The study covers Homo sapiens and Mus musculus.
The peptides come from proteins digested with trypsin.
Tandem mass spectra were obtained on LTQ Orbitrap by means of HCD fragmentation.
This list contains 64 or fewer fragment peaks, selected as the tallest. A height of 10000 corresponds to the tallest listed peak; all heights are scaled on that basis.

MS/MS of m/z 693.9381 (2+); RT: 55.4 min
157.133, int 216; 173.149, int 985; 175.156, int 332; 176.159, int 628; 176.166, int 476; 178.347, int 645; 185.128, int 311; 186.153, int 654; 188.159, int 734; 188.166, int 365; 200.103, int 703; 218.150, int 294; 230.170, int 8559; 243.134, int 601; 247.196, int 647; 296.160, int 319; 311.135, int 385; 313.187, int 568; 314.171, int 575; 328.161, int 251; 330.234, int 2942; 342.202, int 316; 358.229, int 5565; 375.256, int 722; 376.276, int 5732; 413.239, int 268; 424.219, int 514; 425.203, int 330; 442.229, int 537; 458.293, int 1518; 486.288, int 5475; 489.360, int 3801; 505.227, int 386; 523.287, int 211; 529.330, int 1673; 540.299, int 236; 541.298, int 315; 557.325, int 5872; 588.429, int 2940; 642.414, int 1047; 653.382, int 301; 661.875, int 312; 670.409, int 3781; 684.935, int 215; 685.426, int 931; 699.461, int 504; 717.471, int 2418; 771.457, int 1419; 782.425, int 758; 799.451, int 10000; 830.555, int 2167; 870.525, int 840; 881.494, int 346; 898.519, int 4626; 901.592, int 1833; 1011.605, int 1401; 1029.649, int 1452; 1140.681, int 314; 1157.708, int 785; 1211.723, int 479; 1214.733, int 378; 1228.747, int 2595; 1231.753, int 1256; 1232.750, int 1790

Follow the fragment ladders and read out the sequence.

At charge 2+, a precursor m/z of 693.9381 gives a neutral mass of 1385.862 Da.

Series: y; read from: C-terminus; start: water plus a proton (19.018):
y1 376.276: +357.258 = K(+229.16)
y2 489.360: +113.084 = L/I
y3 588.429: +99.069 = V
y4 717.471: +129.042 = E
y5 830.555: +113.084 = L/I
y6 901.592: +71.037 = A
y7 1029.649: +128.057 = Q
Step from the last y ion to MH+: 357.22 = Q with the terminal +229.16

From the N-terminus, the b series, with one proton (1.007) as its origin:
b1 358.229: +357.222 = Q with the terminal +229.16
b2 486.288: +128.059 = Q
b3 557.325: +71.037 = A
b4 670.409: +113.084 = L/I
b5 799.451: +129.042 = E
b6 898.519: +99.068 = V
b7 1011.605: +113.086 = L/I
Step from the last b ion to MH+ less water: 357.25 = K(+229.16)

Spectrum assigned to (tmt)-QQALEVIK(tmt) (calc. 1385.865 Da). The steps do not tell L from I, so the letters chosen there are not shown by the ladders.

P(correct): 99%
Identified fragments: 799.451 b5, 230.170 tag ion, 557.325 b3, 376.276 y1, 358.229 b1, 486.288 b2, 898.519 b6, 489.360 y2, 670.409 b4, 330.234 a1, 588.429 y3, 717.471 y4, 830.555 y5, 901.592 y6, 529.330 a3, 458.293 a2, 1029.649 y7, 771.457 a5, 1011.605 b7, 642.414 a4, 685.426 parent-NH3 2+, 870.525 a6, 782.425 b5-NH3, 200.103 int(QA), 243.134 int(LE), 314.171 int(ALE), 313.187 int(QAL), 442.229 int(QALE), 699.461 y4-H2O, 881.494 b6-NH3, 296.160 int(ALE-H2O), 342.202 int(LEV), 185.128 int(AL), 653.382 b4-NH3, 413.239 int(ALEV), 540.299 b3-NH3, 157.133 int(AL-CO), 684.935 parent-H2O 2+